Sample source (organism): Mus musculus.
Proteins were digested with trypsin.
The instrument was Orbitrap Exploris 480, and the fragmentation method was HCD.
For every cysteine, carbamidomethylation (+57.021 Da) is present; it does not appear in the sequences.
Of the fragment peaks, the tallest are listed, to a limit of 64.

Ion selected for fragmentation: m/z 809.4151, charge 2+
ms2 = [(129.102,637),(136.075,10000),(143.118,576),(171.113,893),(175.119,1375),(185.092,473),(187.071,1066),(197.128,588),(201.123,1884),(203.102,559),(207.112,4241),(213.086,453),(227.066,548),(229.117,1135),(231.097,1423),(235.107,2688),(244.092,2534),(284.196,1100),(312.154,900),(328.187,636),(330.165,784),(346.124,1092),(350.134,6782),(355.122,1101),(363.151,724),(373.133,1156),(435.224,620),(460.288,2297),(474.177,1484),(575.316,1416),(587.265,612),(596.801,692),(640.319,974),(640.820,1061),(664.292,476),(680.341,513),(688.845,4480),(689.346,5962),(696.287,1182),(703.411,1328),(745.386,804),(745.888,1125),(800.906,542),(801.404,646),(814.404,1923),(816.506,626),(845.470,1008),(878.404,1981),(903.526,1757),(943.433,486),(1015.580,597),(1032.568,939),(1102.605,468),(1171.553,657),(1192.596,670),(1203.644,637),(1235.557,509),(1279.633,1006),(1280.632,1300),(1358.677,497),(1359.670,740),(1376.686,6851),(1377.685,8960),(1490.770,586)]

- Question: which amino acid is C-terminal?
  It is arginine (R).

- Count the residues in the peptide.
  14 residues.

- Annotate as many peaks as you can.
  y1 +R = 175.119 | y4 +TIA = 460.288 | y5 +D = 575.316 | y6 +K = 703.411 | y8 +SL = 903.526 | y9 +E = 1032.568 | y10 +C = 1192.596 | y10 2+ = 596.801 | y11 +S = 1279.633 | y11 2+ = 640.319 | y12 +P = 1376.686 | y12 2+ = 688.845 | y13 2+ +L = 745.386 | y12-H2O = 1358.677 | y12-NH3 = 1359.670 | prec-NH3 2+ = 800.906 | ESL-H2O internal = 312.154 | ESL internal = 330.165 | y11 2+ 13C = 640.820 | y12 2+ 13C = 689.346 | y13 2+ 13C = 745.888 | prec-NH3 2+ 13C = 801.404 | y11 13C = 1280.632 | y12 13C = 1377.685

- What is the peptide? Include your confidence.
  1) QLPSCESLKDTIAR 0.99

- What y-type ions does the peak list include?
  y1, y4, y5, y6, y8, y9, y10, y11, y12 and y13.

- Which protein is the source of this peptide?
  Phosphoglycerate mutase 1 (Pgam1, Q9DBJ1), residues 149 to 162.

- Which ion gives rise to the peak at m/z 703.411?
  m/z 703.411 = y6; the last 6 residues (KDTIAR), charge 1+.